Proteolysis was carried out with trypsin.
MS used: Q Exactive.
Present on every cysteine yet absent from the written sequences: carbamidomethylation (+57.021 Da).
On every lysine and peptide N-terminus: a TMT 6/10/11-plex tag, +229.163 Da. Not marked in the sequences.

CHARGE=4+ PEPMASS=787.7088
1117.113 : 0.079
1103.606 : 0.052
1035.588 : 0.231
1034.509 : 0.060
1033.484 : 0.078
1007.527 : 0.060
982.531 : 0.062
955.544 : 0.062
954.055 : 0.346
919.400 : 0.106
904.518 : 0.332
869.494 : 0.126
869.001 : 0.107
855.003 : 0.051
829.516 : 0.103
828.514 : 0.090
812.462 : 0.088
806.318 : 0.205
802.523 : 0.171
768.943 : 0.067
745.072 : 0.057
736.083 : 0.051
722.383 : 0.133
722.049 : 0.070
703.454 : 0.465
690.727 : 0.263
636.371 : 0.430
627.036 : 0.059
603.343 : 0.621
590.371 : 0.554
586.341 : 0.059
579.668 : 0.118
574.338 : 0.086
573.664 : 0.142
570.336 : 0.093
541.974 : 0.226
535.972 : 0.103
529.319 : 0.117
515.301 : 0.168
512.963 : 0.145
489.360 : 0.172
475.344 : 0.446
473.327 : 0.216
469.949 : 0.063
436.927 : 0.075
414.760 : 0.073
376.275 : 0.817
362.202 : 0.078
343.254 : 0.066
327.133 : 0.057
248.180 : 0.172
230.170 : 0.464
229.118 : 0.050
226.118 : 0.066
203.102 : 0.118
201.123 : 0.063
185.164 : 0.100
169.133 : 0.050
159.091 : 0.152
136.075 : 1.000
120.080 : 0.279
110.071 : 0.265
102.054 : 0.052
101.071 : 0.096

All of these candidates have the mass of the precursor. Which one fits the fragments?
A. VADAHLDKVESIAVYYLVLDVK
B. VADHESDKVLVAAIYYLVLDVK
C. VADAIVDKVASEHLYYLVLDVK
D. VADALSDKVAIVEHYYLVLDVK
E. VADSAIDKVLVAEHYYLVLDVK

VADAHLDKVESIAVYYLVLDVK, listed as A. A count of matched b and y ions gives 24 for A, 12 for B, 13 for C, 13 for D and 12 for E.

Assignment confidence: 99%
Fragment annotation:
imm(E): 102.054
imm(H): 110.071
imm(Y): 136.075
internal SI: 201.123
internal LD: 229.118
cleaved tag: 230.170
internal YY: 327.133
b5^2+: 362.202
y1: 376.275
b8^3+: 436.927
b9^3+: 469.949
y2: 475.344
b10^3+: 512.963
b3: 515.301
b11^3+: 541.974
b12^3+: 579.668
b4: 586.341
y3: 590.371
b13^3+: 603.343
b14^3+: 636.371
b15^3+: 690.727
y4: 703.454
b16^3+: 745.072
b10^2+: 768.943
y5: 802.523
b11^2+: 812.462
b12^2+: 869.001
b13^2+: 904.518
b14^2+: 954.055
b15^2+: 1035.588
b16^2+: 1117.113